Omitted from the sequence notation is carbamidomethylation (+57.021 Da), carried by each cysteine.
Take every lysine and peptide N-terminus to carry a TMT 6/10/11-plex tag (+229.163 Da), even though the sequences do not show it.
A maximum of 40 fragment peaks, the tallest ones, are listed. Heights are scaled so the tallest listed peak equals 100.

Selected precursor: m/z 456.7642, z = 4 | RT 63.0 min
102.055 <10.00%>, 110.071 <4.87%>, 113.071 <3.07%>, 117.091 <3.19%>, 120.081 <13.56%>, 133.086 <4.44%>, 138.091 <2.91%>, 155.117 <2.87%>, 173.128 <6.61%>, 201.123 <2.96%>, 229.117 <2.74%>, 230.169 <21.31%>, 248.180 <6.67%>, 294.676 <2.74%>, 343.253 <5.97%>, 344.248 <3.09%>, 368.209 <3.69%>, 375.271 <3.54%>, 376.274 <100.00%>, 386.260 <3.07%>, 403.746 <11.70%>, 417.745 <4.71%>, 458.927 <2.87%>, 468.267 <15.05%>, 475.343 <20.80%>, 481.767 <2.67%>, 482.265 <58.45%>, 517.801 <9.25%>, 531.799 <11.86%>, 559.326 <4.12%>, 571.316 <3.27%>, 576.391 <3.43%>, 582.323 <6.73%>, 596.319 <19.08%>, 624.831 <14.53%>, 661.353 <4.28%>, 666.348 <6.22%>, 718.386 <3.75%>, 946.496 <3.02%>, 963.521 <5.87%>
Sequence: RW(+15.99)FVEVEGTVK
Confidence in the match: medium, 75%
Measured neutral mass: 1823.028 Da
Ions assigned: 376.274 y1 | 482.265 b5(2+) | 230.169 whole tag | 475.343 y2 | 596.319 b7(2+) | 624.831 b8(2+) | 120.081 imm(F) | 531.799 b6(2+) | 102.055 imm(E) | 173.128 int TV-CO | 666.348 b9-H2O(2+) | 963.521 b5 | 417.745 b4(2+) | 718.386 b3-NH3 | 368.209 b3(2+) | 576.391 y3 | 571.316 b2-NH3 | 946.496 b5-NH3 | 201.123 int TV | 229.117 int VE | 294.676 b2(2+)

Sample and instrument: Sample: Mus musculus. Conditions of this sample: material: CD4+ T cell blasts; extract: streptavidin affinity purification; mixed: p110δ-AviTag vs control pull-down, unstimulated vs TCR-stimulated. Digestion protease: trypsin. The instrument was Q Exactive Plus, and the fragmentation method was HCD.